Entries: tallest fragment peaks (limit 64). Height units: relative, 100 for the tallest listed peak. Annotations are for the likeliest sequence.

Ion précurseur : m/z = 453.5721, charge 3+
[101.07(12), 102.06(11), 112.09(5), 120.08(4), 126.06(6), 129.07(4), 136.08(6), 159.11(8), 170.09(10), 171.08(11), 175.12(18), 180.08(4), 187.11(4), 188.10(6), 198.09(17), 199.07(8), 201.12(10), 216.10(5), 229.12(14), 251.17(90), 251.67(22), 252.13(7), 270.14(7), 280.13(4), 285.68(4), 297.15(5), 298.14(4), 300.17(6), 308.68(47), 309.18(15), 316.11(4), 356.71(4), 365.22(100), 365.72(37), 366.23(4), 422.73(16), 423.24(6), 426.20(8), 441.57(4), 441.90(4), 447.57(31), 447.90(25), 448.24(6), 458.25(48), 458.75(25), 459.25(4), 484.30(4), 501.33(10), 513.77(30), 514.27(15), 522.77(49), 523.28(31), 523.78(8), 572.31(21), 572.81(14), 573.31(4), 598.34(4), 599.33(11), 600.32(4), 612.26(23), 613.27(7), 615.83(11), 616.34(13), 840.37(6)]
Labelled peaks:
ion	m/z
p-H2O 3+	447.57
y1	175.12
y12 2+	615.83
b7	599.33
b2	201.12
y4-H2O	501.33
b9	840.37
b7 iso1	600.32
b8 2+	356.71
Call: EAVGGQGLKTENR
Assignment confidence: possible, 50%
Close rivals: TPREDWERIR picked at isotope +1 (unlikely, 10%); something else (possible, 40%)
Neutral mass: 1357.694 Da

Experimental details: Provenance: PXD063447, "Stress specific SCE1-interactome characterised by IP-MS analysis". Sample source (organism): Arabidopsis thaliana. Conditions of this sample: material: root culture anti-GFP immunoprecipitate; genotype: pMDS1-SHR (GFP negative control line). The digestion used trypsin. The mass spectrometer was Q Exactive. MS2 resolution: low (0.5 m/z tolerance).